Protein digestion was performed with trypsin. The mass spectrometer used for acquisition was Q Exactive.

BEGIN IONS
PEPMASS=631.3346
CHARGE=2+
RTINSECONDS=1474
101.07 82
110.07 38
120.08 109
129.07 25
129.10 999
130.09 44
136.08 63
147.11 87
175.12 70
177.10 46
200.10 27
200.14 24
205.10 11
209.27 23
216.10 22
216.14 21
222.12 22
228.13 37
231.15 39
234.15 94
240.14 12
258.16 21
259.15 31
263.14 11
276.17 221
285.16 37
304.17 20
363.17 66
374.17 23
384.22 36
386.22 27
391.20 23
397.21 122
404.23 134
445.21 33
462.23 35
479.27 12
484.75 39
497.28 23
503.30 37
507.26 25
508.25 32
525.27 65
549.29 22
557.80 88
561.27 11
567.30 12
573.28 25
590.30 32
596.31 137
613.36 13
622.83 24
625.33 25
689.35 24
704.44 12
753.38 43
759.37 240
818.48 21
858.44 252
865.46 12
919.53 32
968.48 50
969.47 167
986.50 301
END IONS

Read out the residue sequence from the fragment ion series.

At charge 2+, a precursor m/z of 631.3346 gives a neutral mass of 1260.655 Da.

Starting from water plus a proton (19.018), the y series reads from the C-terminus:
y1 147.11: +128.09 = K
y2 234.15: +87.04 = S
y3 397.21: +163.06 = Y
y4 525.27: +128.06 = Q
y5 596.31: +71.04 = A
y6 759.37: +163.06 = Y
y7 858.44: +99.07 = V
y8 986.50: +128.06 = Q
The whole peptide (MH+) lies 275.16 above the last y ion, matching a gap that fits F + K (order open)

b series from the N-terminal end, starting value H+ (1.007):
b2 276.17: +275.16 = a gap that fits F + K (order open)
b3 404.23: +128.06 = Q
b4 503.30: +99.07 = V
b ion 865.46: +362.16 = a gap, not read here
Difference between MH+ less water and the last b ion: 378.19 = a gap, not read here

Together the steps give [gap 275.16]QVYAQYSK, with each open stretch written as its mass.

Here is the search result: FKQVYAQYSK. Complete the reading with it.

The gap of 275.16 is FK, calculated 275.163.
Total: 1260.650 Da calculated, 1260.655 Da from the precursor.

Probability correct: 99%
Assignments: y1-H2O+ (129.10), y8+ (986.50), y7+ (858.44), y6+ (759.37), b2+ (276.17), y8-NH3+ (969.47), y5+ (596.31), b3+ (404.23), y3+ (397.21), imm F (120.08), y2+ (234.15), y9++ (557.80), y1+ (147.11), imm Q (101.07), int. YAQ (363.17), y4+ (525.27), imm Y (136.08), y8-H2O+ (968.48), y1-NH3+ (130.09), y8-H2O++ (484.75), int. QV (228.13), b4+ (503.30), int. QVYA (462.23), y4-NH3+ (508.25), b2-NH3+ (259.15), int. AQ (200.10), b3-H2O+ (386.22), y4-H2O+ (507.26), int. QV-CO (200.14), p-NH3++ (622.83), y9-NH3++ (549.29), b2-H2O+ (258.16), y2-H2O+ (216.14), b7+ (865.46), int. VY (263.14)